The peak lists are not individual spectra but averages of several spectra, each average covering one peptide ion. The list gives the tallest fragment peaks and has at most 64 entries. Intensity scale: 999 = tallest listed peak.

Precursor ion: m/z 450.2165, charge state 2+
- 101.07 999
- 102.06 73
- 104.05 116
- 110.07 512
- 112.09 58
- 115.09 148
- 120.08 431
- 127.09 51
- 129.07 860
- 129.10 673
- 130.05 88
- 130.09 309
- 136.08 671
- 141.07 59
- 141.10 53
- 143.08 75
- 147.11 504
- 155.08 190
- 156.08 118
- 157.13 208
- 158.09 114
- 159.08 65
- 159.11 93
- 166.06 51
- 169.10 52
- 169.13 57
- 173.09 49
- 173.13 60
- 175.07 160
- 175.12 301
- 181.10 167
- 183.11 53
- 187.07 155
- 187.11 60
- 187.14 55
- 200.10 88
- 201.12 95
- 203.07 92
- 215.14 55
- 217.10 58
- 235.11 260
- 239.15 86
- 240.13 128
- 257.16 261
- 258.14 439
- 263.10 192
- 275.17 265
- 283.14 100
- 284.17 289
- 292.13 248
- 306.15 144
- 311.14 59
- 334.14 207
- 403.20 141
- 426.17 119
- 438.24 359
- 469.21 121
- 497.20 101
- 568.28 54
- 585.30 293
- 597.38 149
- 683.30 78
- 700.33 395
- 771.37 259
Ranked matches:
  GAAN(deam)FYQK | firm, 99%
Mods: deamidation on N4
Matched intensity: 68%
Cleavages seen: 6 of 7
From protein: Cysteine desulfurase IscS (iscS, P0A6B7)
Residues whose order the peaks leave open: G1-A2
Peaks accounted for:
- 101.07 999 = a(2)
- 102.06 73 = unknown
- 104.05 116 = unknown
- 110.07 512 = unknown
- 112.09 58 = unknown
- 115.09 148 = int. AA-CO
- 120.08 431 = imm(F)
- 127.09 51 = unknown
- 129.07 860 = b(2)
- 129.10 673 = y(1)-H2O
- 130.05 88 = unknown
- 130.09 309 = y(1)-NH3
- 136.08 671 = imm(Y)
- 141.07 59 = unknown
- 141.10 53 = unknown
- 143.08 75 = int. AA
- 147.11 504 = y(1)
- 155.08 190 = unknown
- 156.08 118 = unknown
- 157.13 208 = unknown
- 158.09 114 = unknown
- 159.08 65 = int. AN(deam)-CO
- 159.11 93 = unknown
- 166.06 51 = unknown
- 169.10 52 = unknown
- 169.13 57 = unknown
- 173.09 49 = unknown
- 173.13 60 = unknown
- 175.07 160 = unknown
- 175.12 301 = unknown
- 181.10 167 = unknown
- 183.11 53 = unknown
- 187.07 155 = int. AN(deam)
- 187.11 60 = unknown
- 187.14 55 = unknown
- 200.10 88 = b(3)
- 201.12 95 = unknown
- 203.07 92 = unknown
- 215.14 55 = unknown
- 217.10 58 = unknown
- 235.11 260 = int. N(deam)F-CO
- 239.15 86 = unknown
- 240.13 128 = unknown
- 257.16 261 = y(2)-H2O
- 258.14 439 = y(2)-NH3
- 263.10 192 = int. N(deam)F
- 275.17 265 = y(2)
- 283.14 100 = int. FY-CO
- 284.17 289 = unknown
- 292.13 248 = int. YQ
- 306.15 144 = unknown
- 311.14 59 = int. FY
- 334.14 207 = int. AN(deam)F
- 403.20 141 = unknown
- 426.17 119 = int. N(deam)FY
- 438.24 359 = y(3)
- 469.21 121 = unknown
- 497.20 101 = int. AN(deam)FY
- 568.28 54 = y(4)-NH3
- 585.30 293 = y(4)
- 597.38 149 = unknown
- 683.30 78 = y(5)-NH3
- 700.33 395 = y(5)
- 771.37 259 = y(6)

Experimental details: Material from Escherichia coli was analysed. MS2 fragmentation method: HCD.